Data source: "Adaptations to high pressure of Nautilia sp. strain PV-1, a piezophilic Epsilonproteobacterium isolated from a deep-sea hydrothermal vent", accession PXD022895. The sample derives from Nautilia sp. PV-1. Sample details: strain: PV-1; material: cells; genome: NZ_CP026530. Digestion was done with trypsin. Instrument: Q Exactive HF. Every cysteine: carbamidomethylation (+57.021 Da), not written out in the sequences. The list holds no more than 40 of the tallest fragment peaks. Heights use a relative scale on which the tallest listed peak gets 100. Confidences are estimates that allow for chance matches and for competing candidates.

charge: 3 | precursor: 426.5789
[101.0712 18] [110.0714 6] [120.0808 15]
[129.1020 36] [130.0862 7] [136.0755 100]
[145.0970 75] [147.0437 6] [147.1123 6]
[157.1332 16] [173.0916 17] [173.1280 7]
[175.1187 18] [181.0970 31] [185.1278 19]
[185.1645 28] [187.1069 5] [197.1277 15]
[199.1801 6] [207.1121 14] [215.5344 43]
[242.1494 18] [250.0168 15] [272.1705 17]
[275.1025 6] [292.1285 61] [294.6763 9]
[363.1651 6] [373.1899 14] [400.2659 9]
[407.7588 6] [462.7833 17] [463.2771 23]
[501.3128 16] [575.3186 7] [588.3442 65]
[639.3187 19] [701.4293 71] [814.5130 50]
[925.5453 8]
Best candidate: TAYQILSTKPR [confident]
Calculated mass: 1276.7139 Da; Bond coverage: 8 of 10; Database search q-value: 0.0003; Observed mass: 1276.715 Da; Order not fixed by the main ion series: T1-A2, Y3-Q4
What each peak is:
175.1187 → y1
272.1705 → y2
400.2659 → y3
501.3128 → y4
588.3442 → y5
294.6763 → y5^2
701.4293 → y6
814.5130 → y7
407.7588 → y7^2
173.0916 → b2
925.5453 → y8-NH3
462.7833 → y8-H2O^2
463.2771 → y8-NH3^2
145.0970 → a2
242.1494 → internal QI
292.1285 → internal YQ
363.1651 → internal AYQ
101.0712 → imm. Q
136.0755 → imm. Y